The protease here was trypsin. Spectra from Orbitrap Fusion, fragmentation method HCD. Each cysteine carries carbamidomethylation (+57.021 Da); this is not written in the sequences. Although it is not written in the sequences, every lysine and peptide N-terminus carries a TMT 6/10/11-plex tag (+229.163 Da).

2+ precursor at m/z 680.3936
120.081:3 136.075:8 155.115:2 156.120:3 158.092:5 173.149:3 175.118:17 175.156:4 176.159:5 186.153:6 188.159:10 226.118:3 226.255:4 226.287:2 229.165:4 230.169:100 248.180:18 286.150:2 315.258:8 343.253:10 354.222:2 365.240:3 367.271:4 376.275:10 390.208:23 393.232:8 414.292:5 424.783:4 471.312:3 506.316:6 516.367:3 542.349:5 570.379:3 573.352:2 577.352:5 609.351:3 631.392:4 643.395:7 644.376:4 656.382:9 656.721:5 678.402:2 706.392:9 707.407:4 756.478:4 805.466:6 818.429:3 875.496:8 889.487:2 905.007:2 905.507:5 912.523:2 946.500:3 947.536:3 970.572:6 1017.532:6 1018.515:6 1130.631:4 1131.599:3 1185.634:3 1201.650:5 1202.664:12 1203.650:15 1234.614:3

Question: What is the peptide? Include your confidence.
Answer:
1. LAQTLVDSGAR, probability 99%

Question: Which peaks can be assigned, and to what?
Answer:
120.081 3 ?
136.075 8 ?
155.115 2 ?
156.120 3 ?
158.092 5 y1-NH3
173.149 3 ?
175.118 17 y1
175.156 4 ?
176.159 5 ?
186.153 6 ?
188.159 10 ?
226.118 3 ?
226.255 4 ?
226.287 2 ?
229.165 4 ?
230.169 100 intact tag
248.180 18 ?
286.150 2 y3-NH3
315.258 8 a1
343.253 10 b1
354.222 2 ?
365.240 3 ?
367.271 4 ?
376.275 10 ?
390.208 23 y4
393.232 8 ?
414.292 5 b2
424.783 4 ?
471.312 3 ?
506.316 6 ?
516.367 3 ?
542.349 5 b3
570.379 3 ?
573.352 2 ?
577.352 5 ?
609.351 3 ?
631.392 4 ?
643.395 7 b4
644.376 4 ?
656.382 9 ?
656.721 5 ?
678.402 2 ?
706.392 9 ?
707.407 4 ?
756.478 4 b5
805.466 6 ?
818.429 3 y8
875.496 8 ?
889.487 2 ?
905.007 2 ?
905.507 5 ?
912.523 2 ?
946.500 3 y9
947.536 3 ?
970.572 6 b7
1017.532 6 y10
1018.515 6 ?
1130.631 4 ?
1131.599 3 ?
1185.634 3 ?
1201.650 5 ?
1202.664 12 ?
1203.650 15 ?
1234.614 3 ?